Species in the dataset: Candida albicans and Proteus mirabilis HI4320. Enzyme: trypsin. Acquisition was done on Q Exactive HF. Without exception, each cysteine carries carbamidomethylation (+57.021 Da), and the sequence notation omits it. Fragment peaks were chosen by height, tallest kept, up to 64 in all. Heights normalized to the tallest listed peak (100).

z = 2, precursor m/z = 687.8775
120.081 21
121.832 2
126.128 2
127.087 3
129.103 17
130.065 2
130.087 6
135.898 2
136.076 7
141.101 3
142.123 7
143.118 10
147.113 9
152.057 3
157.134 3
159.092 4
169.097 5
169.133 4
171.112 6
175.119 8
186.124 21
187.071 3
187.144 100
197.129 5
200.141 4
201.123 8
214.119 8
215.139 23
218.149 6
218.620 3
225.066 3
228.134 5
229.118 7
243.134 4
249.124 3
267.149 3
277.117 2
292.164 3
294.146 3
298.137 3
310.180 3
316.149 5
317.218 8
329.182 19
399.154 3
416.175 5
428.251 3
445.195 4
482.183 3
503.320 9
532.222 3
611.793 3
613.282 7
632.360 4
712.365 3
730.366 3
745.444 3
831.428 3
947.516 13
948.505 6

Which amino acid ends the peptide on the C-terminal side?
That is lysine (K).

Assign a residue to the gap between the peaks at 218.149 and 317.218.
Delta = 99.069; match: valine (V) (residue mass 99.068).

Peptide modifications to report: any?
Nope.

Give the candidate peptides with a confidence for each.
#1 TINVSDIESVVAK (firm, 99%)

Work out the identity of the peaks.
129.10 y1-H2O; 130.09 y1-NH3; 143.12 internal-VA-CO; 147.11 y1; 171.11 internal-VA; 186.12 internal-NV-CO; 187.14 a2; 197.13 b2-H2O; 200.14 y2-H2O; 201.12 y2-NH3; 214.12 internal-NV; 215.14 b2; 218.15 y2; 228.13 internal-IN; 229.12 internal-DI; 243.13 internal-IE; 316.15 internal-SDI; 317.22 y3; 329.18 b3; 416.18 internal-NVSD; 428.25 b4; 445.20 internal-SDIE; 503.32 y5; 613.28 b6-NH3; 632.36 y6; 745.44 y7